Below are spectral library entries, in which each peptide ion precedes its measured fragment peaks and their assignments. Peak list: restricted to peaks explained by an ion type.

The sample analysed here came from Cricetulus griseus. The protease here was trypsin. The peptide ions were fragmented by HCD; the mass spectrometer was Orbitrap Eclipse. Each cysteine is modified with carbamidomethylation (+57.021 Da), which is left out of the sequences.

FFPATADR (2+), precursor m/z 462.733
120.081 = 5781 "immonium F"
141.102 = 1002 "int PA-CO"
169.097 = 1057 "int PA"
175.119 = 1471 "y1"
267.150 = 5112 "a2"
270.145 = 222 "int PAT"
295.145 = 709 "b2"
306.659 = 1699 "y6-H2O^2"
315.665 = 7056 "y6^2"
361.184 = 405 "y3"
389.199 = 217 "y7^2"
456.210 = 245 "int PATAD"
515.258 = 287 "y5-H2O"
533.269 = 3145 "y5"
612.311 = 265 "y6-H2O"
613.297 = 317 "y6-NH3"
630.321 = 10000 "y6"
How sure: secure